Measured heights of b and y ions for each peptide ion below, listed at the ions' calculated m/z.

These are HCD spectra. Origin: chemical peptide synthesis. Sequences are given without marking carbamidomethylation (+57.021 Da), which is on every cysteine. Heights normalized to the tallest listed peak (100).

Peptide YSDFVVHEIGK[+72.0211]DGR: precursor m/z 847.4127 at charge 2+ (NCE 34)
175.119;33 [y1]
232.140;57 [y2]
251.103;10 [b2]
347.167;5 [y3]
366.130;41 [b3]
492.249;23 [y8++]
513.198;20 [b4]
541.783;9 [y9++]
547.283;5 [y4]
591.317;6 [y10++]
604.305;32 [y5]
612.266;9 [b5]
664.852;9 [y11++]
711.335;4 [b6]
717.389;37 [y6]
722.365;5 [y12++]
765.881;7 [y13++]
846.432;53 [y7]
977.436;12 [b8]
983.490;100 [y8]
1082.559;68 [y9]
1090.520;5 [b9]
1147.542;3 [b10]
1181.627;21 [y10]
1328.696;4 [y11]
1462.685;4 [b12]

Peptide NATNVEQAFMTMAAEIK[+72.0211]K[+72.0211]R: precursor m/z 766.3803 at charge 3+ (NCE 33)
175.119;27 [y1]
186.087;19 [b2]
287.135;6 [b3]
288.179;2 [y3++]
344.721;5 [y4++]
375.235;24 [y2]
401.178;5 [b4]
409.243;1 [y5++]
444.761;1 [y6++]
480.280;1 [y7++]
500.246;20 [b5]
575.351;58 [y3]
629.289;6 [b6]
688.435;58 [y4]
757.348;8 [b7]
817.478;66 [y5]
828.385;26 [b8]
888.515;100 [y6]
959.552;93 [y7]
975.453;18 [b9]
1090.593;39 [y8]
1106.494;6 [b10]
1191.640;35 [y9]
1207.541;6 [b11]
1322.681;16 [y10]
1469.749;9 [y11]
1540.786;4 [y12]

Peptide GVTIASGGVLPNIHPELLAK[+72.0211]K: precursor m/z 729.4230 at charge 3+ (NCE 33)
147.113;11 [y1]
157.097;20 [b2]
258.145;59 [b3]
347.229;24 [y2]
371.229;8 [b4]
387.242;1 [y6++]
418.266;15 [y3]
435.768;1 [y7++]
442.266;5 [b5]
504.298;3 [y8++]
529.298;2 [b6]
531.350;7 [y4]
560.840;1 [y9++]
586.320;1 [b7]
617.861;3 [y10++]
643.341;1 [b8]
644.434;5 [y5]
666.388;86 [y11++]
722.930;27 [y12++]
772.464;2 [y13++]
773.477;4 [y6]
800.975;7 [y14++]
829.485;13 [y15++]
870.529;75 [y7]
873.001;17 [y16++]
908.520;19 [y17++]
965.062;2 [y18++]
1007.588;30 [y8]
1120.672;8 [y9]
1234.715;8 [y10]
1316.732;2 [b14]
1331.768;100 [y11]
1444.852;11 [y12]

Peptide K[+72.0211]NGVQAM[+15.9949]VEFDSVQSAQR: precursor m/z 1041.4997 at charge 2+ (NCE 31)
175.119;5 [y1]
303.178;4 [y2]
315.166;8 [b2]
372.188;9 [b3]
374.215;4 [y3]
461.247;9 [y4]
471.256;8 [b4]
519.254;1 [y9++]
589.305;4 [y5]
599.315;3 [b5]
670.352;1 [b6]
688.374;3 [y6]
775.406;7 [y7]
806.375;1 [y14++]
817.387;1 [b7]
884.420;1 [y16++]
890.433;7 [y8]
916.456;1 [b8]
1037.501;7 [y9]
1045.498;4 [b9]
1166.544;16 [y10]
1265.612;5 [y11]
1307.594;100 [b11]
1394.626;4 [b12]
1412.647;7 [y12]
1483.685;4 [y13]
1611.743;3 [y14]
1881.876;1 [y17]

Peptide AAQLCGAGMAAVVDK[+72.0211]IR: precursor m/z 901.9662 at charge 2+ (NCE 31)
143.081;25 [b2]
175.119;29 [y1]
271.140;100 [b3]
288.203;7 [y2]
384.224;29 [b4]
488.319;36 [y3]
566.313;1 [y10++]
601.276;10 [b6]
603.346;17 [y4]
702.414;19 [y5]
729.335;3 [b8]
766.900;1 [y14++]
801.483;24 [y6]
830.929;1 [y15++]
860.375;1 [b9]
872.520;40 [y7]
943.557;40 [y8]
1074.598;15 [y9]
1131.619;67 [y10]
1202.656;17 [y11]
1259.678;74 [y12]
1419.708;1 [y13]

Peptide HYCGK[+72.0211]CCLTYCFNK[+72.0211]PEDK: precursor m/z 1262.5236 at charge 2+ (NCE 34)
147.113;9 [y1]
262.140;34 [y2]
301.130;35 [b2]
391.182;5 [y3]
488.235;100 [y4]
518.182;5 [b4]
688.351;15 [y5]
802.394;9 [y6]
949.463;7 [y7]